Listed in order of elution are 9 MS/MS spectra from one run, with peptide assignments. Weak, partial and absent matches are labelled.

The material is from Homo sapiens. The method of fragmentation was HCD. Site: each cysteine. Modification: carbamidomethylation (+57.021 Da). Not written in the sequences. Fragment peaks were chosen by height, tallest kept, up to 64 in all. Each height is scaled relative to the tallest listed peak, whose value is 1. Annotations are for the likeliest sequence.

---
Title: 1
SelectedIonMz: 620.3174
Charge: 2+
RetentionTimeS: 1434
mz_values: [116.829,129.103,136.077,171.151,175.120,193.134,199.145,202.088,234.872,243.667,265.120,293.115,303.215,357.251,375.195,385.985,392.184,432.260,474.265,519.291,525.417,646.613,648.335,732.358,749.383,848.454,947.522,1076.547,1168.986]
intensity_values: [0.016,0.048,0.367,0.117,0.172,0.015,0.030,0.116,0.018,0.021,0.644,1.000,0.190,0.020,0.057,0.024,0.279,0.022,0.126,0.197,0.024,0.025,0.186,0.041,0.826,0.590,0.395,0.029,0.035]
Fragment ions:
mz,ion
136.077,Y immonium
171.151,internal VV-CO
175.120,y1
199.145,internal VV
265.120,a2
293.115,b2
303.215,y2
375.195,y6^2
392.184,b3
432.260,y3
474.265,y8^2
519.291,y4
648.335,y5
732.358,y6-NH3
749.383,y6
848.454,y7
947.522,y8
Ranking:
1) YEVVTESEKR (confident, 99%)
Calculated monoisotopic mass: 1238.6143 Da; Protein match: Synapse-associated protein 1 (SYAP1, Q96A49); Organism: Homo sapiens; Residues whose order the peaks leave open: Y1-E2

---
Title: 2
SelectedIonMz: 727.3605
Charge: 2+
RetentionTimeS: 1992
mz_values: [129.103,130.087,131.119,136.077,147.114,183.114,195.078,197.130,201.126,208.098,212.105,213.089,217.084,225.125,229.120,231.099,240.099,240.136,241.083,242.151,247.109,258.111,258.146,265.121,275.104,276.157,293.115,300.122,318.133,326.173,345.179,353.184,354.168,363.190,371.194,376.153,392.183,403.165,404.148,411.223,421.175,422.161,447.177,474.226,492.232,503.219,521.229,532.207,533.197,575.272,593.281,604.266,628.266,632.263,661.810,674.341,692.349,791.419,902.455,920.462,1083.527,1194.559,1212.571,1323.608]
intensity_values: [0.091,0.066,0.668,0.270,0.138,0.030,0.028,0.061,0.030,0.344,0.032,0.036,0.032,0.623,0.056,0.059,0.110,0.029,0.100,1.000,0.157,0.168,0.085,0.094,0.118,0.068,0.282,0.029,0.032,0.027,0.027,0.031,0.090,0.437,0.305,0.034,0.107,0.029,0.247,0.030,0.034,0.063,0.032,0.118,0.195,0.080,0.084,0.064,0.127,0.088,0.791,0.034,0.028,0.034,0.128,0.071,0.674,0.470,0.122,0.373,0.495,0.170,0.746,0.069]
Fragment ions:
mz,ion
129.103,y1-H2O
130.087,y1-NH3
136.077,Y immonium
147.114,y1
183.114,internal VT-H2O
201.126,internal VT
213.089,internal TE-H2O
217.084,internal ES
225.125,b2-NH3
229.120,internal EV
231.099,internal TE
240.099,internal QE-H2O
242.151,b2
258.111,internal QE
258.146,y2-H2O
265.121,internal EY-CO
275.104,internal EY-H2O
276.157,y2
293.115,internal EY
300.122,internal TES-H2O
318.133,internal TES
345.179,y3-H2O
353.184,b3-H2O
354.168,b3-NH3
363.190,y3
371.194,b3
392.183,internal YEV
403.165,internal QEY-H2O
404.148,internal EYE-H2O
421.175,internal QEY
422.161,internal EYE
447.177,internal TESE
474.226,y4-H2O
492.232,y4
521.229,internal EYEV
575.272,y5-H2O
593.281,y5
661.810,y11-H2O^2
674.341,y6-H2O
692.349,y6
791.419,y7
902.455,y8-H2O
920.462,y8
1083.527,y9
1194.559,y10-H2O
1212.571,y10
1323.608,y11-NH3
Ranking:
1) LQEYEVVTESEK (confident, 99%)
Calculated monoisotopic mass: 1452.6984 Da; Protein match: Synapse-associated protein 1 (SYAP1, Q96A49); Organism: Homo sapiens; Residues whose order the peaks leave open: L1-Q2

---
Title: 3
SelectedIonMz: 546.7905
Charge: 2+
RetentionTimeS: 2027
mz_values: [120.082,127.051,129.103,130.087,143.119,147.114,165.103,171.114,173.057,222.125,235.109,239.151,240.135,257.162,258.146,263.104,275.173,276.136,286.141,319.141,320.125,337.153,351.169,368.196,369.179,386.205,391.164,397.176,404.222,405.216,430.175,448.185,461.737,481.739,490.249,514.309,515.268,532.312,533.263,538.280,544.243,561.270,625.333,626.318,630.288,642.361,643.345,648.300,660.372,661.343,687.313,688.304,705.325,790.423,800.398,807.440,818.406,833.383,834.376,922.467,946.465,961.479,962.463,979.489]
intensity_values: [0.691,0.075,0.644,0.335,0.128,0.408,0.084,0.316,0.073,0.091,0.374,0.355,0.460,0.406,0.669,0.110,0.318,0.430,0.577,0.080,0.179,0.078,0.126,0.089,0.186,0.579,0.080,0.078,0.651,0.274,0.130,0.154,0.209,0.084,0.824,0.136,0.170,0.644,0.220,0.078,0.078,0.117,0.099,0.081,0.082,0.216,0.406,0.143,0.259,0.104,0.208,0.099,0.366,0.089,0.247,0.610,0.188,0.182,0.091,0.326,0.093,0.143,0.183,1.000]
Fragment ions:
mz,ion
120.082,F immonium
129.103,y1-H2O
130.087,y1-NH3
143.119,a2
147.114,y1
171.114,b2
173.057,internal GD
235.109,internal DF-CO
257.162,y2-H2O
258.146,a3
263.104,internal DF
275.173,y2
276.136,internal FQ
286.141,b3
320.125,internal GDF
386.205,y3-H2O
391.164,internal DFQ
448.185,internal GDFQ
461.737,y7^2
481.739,y8-NH3^2
490.249,y8^2
532.312,y4
538.280,precursor-NH3^2
544.243,b5-NH3
561.270,b5
642.361,y5-H2O
643.345,y5-NH3
660.372,y5
800.398,b7-H2O
807.440,y6
818.406,b7
922.467,y7
946.465,b8
961.479,y8-H2O
962.463,y8-NH3
979.489,y8
Ranking:
1) IGDFQKEQK (confident, 99%)
Calculated monoisotopic mass: 1091.5611 Da; Protein match: Synapse-associated protein 1 (SYAP1, Q96A49); Organism: Homo sapiens; Residues whose order the peaks leave open: K6-E7

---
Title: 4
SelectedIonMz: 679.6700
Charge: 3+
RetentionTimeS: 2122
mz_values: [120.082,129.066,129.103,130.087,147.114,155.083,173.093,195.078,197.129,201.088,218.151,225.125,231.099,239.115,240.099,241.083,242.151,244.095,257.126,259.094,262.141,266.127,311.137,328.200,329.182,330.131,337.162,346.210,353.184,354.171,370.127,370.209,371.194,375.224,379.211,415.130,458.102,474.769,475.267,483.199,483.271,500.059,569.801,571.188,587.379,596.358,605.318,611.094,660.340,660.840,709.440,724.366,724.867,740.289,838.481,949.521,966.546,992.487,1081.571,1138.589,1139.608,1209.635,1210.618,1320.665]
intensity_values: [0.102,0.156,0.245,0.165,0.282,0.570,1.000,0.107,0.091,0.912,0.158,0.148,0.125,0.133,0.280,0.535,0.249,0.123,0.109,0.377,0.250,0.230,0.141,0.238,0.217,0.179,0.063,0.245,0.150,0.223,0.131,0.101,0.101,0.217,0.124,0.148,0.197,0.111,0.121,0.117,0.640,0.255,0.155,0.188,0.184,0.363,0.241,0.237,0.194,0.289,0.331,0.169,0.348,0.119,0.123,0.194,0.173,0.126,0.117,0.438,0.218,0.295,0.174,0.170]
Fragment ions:
mz,ion
129.066,internal AG
129.103,y1-H2O
130.087,y1-NH3
147.114,y1
173.093,a2
201.088,b2
218.151,y2
231.099,internal EE-CO
241.083,internal EE-H2O
242.151,internal LQ
244.095,internal DQ
257.126,internal QQ
259.094,internal EE
266.127,internal HQ
328.200,y3-H2O
329.182,y3-NH3
330.131,b3
337.162,internal HQA
346.210,y3
353.184,internal ELQ-H2O
370.209,internal LQQ
371.194,internal ELQ
379.211,internal LHQ
474.769,y8-H2O^2
475.267,y8-NH3^2
483.271,y4
569.801,y10^2
596.358,y5
605.318,y11^2
660.340,y12-H2O^2
660.840,y12-NH3^2
709.440,y6
724.366,y13-H2O^2
724.867,y13-NH3^2
838.481,y7
949.521,y8-NH3
966.546,y8
1081.571,y9
1138.589,y10
1209.635,y11
1320.665,y12-NH3
Ranking:
1) AEEELQQAGDQELLHQAK (confident, 99%)
Calculated monoisotopic mass: 2035.9811 Da; Protein match: Synapse-associated protein 1 (SYAP1, Q96A49); Organism: Homo sapiens; Residues whose order the peaks leave open: A1-E2, E4-Q7

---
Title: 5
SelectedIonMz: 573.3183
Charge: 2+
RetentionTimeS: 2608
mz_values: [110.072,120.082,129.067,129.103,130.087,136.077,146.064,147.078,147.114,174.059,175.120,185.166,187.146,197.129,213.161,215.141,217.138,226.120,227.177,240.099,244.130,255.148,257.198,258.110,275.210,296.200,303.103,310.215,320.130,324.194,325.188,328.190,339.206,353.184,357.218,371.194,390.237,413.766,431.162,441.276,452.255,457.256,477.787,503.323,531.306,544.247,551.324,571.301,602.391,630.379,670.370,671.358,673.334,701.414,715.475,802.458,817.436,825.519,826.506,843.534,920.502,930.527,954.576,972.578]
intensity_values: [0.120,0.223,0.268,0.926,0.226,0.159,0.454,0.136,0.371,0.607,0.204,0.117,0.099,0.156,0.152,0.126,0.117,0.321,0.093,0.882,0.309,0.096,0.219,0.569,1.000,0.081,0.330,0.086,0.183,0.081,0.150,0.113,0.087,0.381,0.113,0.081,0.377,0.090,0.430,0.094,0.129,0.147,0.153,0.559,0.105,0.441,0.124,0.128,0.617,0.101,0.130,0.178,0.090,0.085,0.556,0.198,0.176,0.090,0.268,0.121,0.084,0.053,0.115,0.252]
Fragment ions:
mz,ion
129.103,y1-H2O
130.087,y1-NH3
146.064,a1
147.114,y1
174.059,b1
185.166,internal LV-CO
213.161,internal LV
240.099,internal EQ-H2O
244.130,internal DK
257.198,y2-H2O
258.110,internal EQ
275.210,y2
303.103,b2
328.190,internal VLD
353.184,internal EQL-H2O
357.218,internal LDK
371.194,internal EQL
390.237,y3
431.162,b3
441.276,internal LVLD
477.787,y8-H2O^2
503.323,y4
544.247,b4
602.391,y5
715.475,y6
825.519,y7-H2O
826.506,y7-NH3
843.534,y7
954.576,y8-H2O
972.578,y8
Ranking:
1) (ac)-MEQLVLDKK (confident, 99%)
Calculated monoisotopic mass: 1144.6162 Da; Protein match: Synapse-associated protein 1 (SYAP1, Q96A49); Organism: Homo sapiens; Residues whose order the peaks leave open: none

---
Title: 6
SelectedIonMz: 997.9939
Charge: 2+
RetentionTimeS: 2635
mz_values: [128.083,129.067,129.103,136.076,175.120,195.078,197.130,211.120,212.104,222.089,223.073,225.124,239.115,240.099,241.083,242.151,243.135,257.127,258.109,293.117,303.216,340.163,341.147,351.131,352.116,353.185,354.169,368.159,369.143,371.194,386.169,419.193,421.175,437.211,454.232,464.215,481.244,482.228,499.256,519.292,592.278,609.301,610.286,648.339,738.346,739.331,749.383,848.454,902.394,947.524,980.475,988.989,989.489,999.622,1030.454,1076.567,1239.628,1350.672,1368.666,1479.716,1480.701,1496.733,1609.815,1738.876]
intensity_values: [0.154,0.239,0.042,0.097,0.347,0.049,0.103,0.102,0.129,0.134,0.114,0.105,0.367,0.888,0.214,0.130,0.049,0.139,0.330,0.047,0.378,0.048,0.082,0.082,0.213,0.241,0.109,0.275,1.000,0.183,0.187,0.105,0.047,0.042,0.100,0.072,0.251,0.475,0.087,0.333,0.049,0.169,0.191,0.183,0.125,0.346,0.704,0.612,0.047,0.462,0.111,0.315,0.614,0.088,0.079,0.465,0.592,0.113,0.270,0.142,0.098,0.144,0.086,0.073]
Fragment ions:
mz,ion
136.076,Y immonium
175.120,y1
225.124,internal EL-H2O
239.115,b2-H2O
240.099,b2-NH3
242.151,internal LQ
243.135,internal EL
257.127,b2
258.109,internal QE
293.117,internal EY
303.216,y2
353.185,internal QEL-H2O
368.159,b3-H2O
369.143,b3-NH3
371.194,internal QEL
386.169,b3
421.175,internal QEY
481.244,b4-H2O
482.228,b4-NH3
499.256,b4
519.292,y4
609.301,b5-H2O
610.286,b5-NH3
648.339,y5
738.346,b6-H2O
739.331,b6-NH3
749.383,y6
848.454,y7
902.394,b7-NH3
947.524,y8
988.989,precursor-H2O^2
989.489,precursor-NH3^2
1030.454,b8-H2O
1076.567,y9
1239.628,y10
1350.672,y11-H2O
1368.666,y11
1479.716,y12-NH3
1496.733,y12
1609.815,y13
1738.876,y14
Ranking:
1) QQELQEYEVVTESEKR (confident, 99%)
Calculated monoisotopic mass: 1993.9593 Da; Protein match: Synapse-associated protein 1 (SYAP1, Q96A49); Organism: Homo sapiens; Residues whose order the peaks leave open: S13-E14

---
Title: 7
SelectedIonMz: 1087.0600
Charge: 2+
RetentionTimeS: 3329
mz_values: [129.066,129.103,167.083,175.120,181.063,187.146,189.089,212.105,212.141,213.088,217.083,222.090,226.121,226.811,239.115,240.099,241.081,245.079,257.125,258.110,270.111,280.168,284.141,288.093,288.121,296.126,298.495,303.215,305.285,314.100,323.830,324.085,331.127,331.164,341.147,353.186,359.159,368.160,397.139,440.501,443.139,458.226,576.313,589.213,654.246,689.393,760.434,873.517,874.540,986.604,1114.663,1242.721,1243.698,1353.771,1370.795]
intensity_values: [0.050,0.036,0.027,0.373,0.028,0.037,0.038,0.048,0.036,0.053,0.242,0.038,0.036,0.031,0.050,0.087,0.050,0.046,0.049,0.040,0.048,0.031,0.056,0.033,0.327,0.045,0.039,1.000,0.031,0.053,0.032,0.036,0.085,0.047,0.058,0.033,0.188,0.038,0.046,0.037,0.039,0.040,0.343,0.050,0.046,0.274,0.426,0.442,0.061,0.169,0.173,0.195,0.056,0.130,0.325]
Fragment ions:
mz,ion
175.120,y1
217.083,internal DE-CO
245.079,internal DE
257.125,internal QQ
303.215,y2
314.100,b3-NH3
331.127,b3
443.139,b4-NH3
576.313,y5
589.213,b5
689.393,y6
760.434,y7
873.517,y8
986.604,y9
1114.663,y10
1242.721,y11
Ranking:
1) TNDEETIQQQILALSADKR (confident, 98%)
Calculated monoisotopic mass: 2172.1022 Da; Protein match: Synapse-associated protein 1 (SYAP1, Q96A49); Organism: Homo sapiens; Residues whose order the peaks leave open: T1-D3, T6-Q8, S15-D17

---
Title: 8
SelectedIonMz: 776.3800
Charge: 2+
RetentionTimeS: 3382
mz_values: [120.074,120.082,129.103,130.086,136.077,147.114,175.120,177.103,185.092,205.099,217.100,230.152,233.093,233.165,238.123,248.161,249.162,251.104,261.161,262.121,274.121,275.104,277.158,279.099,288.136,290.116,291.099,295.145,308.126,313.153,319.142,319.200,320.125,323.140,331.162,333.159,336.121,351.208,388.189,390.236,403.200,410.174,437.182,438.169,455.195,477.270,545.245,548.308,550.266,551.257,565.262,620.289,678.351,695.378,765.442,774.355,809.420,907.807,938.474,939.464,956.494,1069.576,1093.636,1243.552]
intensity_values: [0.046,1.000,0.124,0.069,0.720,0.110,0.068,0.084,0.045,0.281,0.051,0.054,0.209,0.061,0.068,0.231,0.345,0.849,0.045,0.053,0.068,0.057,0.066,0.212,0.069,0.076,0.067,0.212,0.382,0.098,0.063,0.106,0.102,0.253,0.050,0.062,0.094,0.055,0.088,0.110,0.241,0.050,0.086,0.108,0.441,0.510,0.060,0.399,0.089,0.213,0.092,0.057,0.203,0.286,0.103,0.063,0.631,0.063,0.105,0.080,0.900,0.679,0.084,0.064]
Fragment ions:
mz,ion
120.082,F immonium
129.103,y1-H2O
130.086,y1-NH3
136.077,Y immonium
147.114,y1
177.103,a2
205.099,b2
230.152,y2-H2O
233.165,internal LF-CO
248.161,y2
249.162,internal YL-CO
251.104,internal N(deam)Y-CO
261.161,internal LF
262.121,internal FN
277.158,internal YL
279.099,internal N(deam)Y
319.200,y3
320.125,b3
331.162,internal SAAT
333.159,internal NFA
336.121,internal GN(deam)Y
390.236,y4
477.270,y5
548.308,y6
678.351,y7-NH3
695.378,y7
809.420,y8
938.474,y9-H2O
939.464,y9-NH3
956.494,y9
1069.576,y10
Ranking:
1) FGN(deam)YLFNFASAATK (confident, 98%)
Calculated monoisotopic mass: 1550.7405 Da; Protein match: Synapse-associated protein 1 (SYAP1, Q96A49); Organism: Homo sapiens; Residues whose order the peaks leave open: F1-G2

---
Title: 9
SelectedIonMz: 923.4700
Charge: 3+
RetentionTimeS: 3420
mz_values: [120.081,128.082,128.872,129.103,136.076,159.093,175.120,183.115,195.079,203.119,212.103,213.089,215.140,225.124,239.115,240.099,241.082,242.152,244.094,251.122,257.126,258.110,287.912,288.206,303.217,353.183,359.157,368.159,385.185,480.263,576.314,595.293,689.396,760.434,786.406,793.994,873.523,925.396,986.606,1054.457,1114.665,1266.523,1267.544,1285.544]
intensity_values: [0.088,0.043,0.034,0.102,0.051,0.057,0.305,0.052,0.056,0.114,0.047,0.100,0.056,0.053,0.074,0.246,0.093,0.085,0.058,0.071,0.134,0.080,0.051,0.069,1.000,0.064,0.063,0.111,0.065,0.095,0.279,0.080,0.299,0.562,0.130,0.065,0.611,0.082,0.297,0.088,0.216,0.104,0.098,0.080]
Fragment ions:
mz,ion
159.093,W immonium
175.120,y1
215.140,internal TI
242.152,internal IQ
257.126,internal QQ
303.217,y2
385.185,internal QQQ
480.263,b4
576.314,y5
595.293,b5
689.396,y6
760.434,y7
873.523,y8
986.606,y9
1054.457,b9
1114.665,y10
1266.523,b11-H2O
Ranking:
1) PPWVDTNDEETIQQQILALSADKR via the M+1 peak (possible, 50%)
2) PPWVDTNDEETIQQ(deam)QILALSADKR (unlikely, 20%)
3) PPWVDTNDEETIQ(deam)QQILALSADKR (unlikely, 15%)
Protein match: Synapse-associated protein 1 (SYAP1, Q96A49); Organism: Homo sapiens